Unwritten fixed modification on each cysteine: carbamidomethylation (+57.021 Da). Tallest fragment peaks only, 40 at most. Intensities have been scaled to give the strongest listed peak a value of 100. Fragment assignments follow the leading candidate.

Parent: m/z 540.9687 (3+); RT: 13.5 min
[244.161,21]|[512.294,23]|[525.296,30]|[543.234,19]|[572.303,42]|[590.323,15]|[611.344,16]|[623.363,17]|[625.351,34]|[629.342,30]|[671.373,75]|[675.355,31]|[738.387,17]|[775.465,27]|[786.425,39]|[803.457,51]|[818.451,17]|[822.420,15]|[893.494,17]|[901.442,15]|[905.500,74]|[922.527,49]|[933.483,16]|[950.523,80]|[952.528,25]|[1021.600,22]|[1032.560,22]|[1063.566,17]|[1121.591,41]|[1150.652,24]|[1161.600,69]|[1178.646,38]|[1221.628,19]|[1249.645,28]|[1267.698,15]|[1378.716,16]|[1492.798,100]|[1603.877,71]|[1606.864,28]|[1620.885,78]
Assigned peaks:
244.161: y2 +PK
572.303: y5 +EAQ
671.373: y6 +V
818.451: y7 +F
1492.798: y13
803.457: b7
950.523: b8 +F
525.296: b9^2 +V
1178.646: b10 +E
1249.645: b11 +A
738.387: y13-NH3^2
623.363: b6-NH3
786.425: b7-NH3
933.483: b8-NH3
1032.560: b9-NH3
1161.600: b10-NH3
922.527: a8
1620.885: parent
Match: KGLRQGYFVEAQPK - secure, 99%
Mods: none
Molecular formula: C74H117N21O20
Share of listed intensity explained: 57%
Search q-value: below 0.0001
Taxon: Homo sapiens

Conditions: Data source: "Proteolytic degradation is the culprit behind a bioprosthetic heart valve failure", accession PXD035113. The sample originates from Homo sapiens. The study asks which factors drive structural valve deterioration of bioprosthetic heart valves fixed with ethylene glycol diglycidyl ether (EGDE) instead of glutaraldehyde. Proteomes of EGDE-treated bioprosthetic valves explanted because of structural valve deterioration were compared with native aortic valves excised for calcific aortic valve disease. The sample was digested using trypsin. Instrument: maXis.